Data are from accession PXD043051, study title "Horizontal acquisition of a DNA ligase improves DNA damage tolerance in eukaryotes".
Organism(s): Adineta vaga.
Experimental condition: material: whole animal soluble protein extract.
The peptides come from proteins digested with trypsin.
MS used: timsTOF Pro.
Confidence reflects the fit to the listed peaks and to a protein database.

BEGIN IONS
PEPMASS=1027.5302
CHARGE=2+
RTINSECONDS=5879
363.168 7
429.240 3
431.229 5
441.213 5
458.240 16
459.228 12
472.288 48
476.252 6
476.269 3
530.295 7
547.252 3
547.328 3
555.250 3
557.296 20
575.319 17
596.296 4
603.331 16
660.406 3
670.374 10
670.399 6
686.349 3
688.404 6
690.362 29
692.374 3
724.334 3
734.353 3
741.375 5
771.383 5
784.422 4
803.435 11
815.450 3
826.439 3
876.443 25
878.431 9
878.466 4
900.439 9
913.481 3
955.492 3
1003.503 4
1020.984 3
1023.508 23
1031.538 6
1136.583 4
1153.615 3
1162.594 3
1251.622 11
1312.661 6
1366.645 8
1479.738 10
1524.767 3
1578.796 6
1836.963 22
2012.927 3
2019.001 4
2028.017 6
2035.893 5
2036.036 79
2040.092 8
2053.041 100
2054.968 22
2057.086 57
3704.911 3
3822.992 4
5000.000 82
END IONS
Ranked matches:
#1 QFSVVLEDLFWSMPVTR, 0.60
#2 QFSVLVEDLFWSMPVTR, 0.40
The order of two neighbouring residues is in doubt.
Neutral mass: 2053.046 Da
Peak assignments under the best match: b3+ (363.168), y4+ (472.288), y5+ (603.331), y6+ (690.362), b7+ (803.435), y7+ (876.443), b8-H2O+ (900.439), y8+ (1023.508), b9+ (1031.538), y9+ (1136.583), y10+ (1251.622)